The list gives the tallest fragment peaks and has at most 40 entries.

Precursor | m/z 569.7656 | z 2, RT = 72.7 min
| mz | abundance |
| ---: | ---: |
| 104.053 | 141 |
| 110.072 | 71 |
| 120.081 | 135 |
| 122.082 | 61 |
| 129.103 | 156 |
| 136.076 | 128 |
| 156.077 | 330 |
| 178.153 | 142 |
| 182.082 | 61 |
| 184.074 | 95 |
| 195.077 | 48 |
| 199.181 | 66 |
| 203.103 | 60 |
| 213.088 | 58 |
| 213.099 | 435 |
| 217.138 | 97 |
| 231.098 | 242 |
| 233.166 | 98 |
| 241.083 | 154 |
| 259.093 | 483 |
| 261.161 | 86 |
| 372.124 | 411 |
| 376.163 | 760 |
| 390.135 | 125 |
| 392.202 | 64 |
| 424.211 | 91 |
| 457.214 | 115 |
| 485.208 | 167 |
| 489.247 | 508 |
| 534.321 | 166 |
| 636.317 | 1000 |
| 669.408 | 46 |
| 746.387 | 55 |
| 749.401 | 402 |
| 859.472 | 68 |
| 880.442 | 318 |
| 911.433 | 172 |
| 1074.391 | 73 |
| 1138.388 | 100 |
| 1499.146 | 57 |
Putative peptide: EEMLFIYGH
Posterior probability: 99%
Lower-ranked matches: n/a
Modifications: none
Calculated mass: 1137.5165 Da
Precursor mass error: +0.1 ppm
Intensity explained: 77%
Bond coverage: 7 of 8
Protein: Acyl-CoA-binding protein (DBI, P07108)
Residues: 23-31
Neutral mass: 1137.517 Da
Fragment matches: 104.05 [imm M] | 110.07 [imm H] | 120.08 [imm F] | 136.08 [imm Y] | 156.08 [y1] | 213.10 [y2] | 231.10 [a2] | 233.17 [int(LF-CO)] | 241.08 [b2-H2O] | 259.09 [b2] | 261.16 [int(LF)] | 372.12 [b3-H2O] | 376.16 [y3] | 390.14 [b3] | 392.20 [int(MLF)] | 485.21 [b4-H2O] | 489.25 [y4] | 636.32 [y5] | 749.40 [y6] | 880.44 [y7]

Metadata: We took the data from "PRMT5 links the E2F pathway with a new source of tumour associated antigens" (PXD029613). Sample origin: Homo sapiens. The sample: strain: HCT116; material: colon cancer cells. These are peptides measured without any protease digest. Analysis was carried out on Orbitrap Fusion Lumos.